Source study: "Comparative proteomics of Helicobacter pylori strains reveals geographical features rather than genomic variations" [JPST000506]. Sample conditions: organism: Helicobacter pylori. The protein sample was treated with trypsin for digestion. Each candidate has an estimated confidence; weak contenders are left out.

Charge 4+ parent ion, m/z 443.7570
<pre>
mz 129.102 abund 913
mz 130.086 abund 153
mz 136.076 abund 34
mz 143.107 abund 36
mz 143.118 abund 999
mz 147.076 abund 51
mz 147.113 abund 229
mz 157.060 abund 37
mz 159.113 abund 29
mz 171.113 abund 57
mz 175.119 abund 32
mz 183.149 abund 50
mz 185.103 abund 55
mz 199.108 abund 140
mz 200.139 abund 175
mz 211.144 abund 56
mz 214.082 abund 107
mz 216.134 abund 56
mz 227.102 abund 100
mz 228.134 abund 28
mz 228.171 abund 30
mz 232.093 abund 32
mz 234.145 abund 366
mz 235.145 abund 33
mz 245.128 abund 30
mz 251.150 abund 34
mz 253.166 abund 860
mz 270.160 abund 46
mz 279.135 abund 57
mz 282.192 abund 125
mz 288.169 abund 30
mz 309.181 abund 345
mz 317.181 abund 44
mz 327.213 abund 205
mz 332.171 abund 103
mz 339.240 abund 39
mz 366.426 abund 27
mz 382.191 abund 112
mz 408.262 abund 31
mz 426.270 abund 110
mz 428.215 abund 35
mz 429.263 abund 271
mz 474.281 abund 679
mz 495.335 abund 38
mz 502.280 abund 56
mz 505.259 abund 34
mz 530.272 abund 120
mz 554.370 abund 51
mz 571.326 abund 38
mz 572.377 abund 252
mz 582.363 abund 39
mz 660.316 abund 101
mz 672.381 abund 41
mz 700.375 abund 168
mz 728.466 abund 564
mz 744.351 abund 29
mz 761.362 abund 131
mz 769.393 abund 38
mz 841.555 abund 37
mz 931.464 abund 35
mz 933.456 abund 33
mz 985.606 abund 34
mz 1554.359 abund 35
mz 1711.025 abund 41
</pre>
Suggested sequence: (cam)-IRFPESSGIGVKPISK (90%)
PTMs: carbamidomethylation on the N-terminus
Elemental formula: C80H134N22O23
Mass error: -0.2 ppm
Intensity explained: 64%
Bond coverage: 10 of 15
Protein match: Isocitrate dehydrogenase [NADP] (icd, P56063)
Position in protein: 197-212
Observed mass: 1770.999 Da
Order not shown by the fragments: P4-E5, S7-G8, G10-V11, K12-I14
Peaks accounted for:
y1-H2O: 129.10
y1-NH3: 130.09
a1: 143.12
y1: 147.11
b1: 171.11
int(PI-CO): 183.15
int(PE-CO): 199.11
int(PI): 211.14
int(SSG-H2O): 214.08
y2-H2O: 216.13
int(PE): 227.10
int(GIG): 228.13
int(VK): 228.17
int(SSG): 232.09
y2: 234.15
int(FP): 245.13
b2: 327.21
int(KPI): 339.24
y4-H2O: 426.27
b3: 474.28
int(RFPE): 530.27
y5-H2O: 554.37
y5: 572.38
a5: 672.38
b5: 700.38
y7: 728.47
b6-H2O: 769.39
y8: 841.56
b8: 931.46
y10: 985.61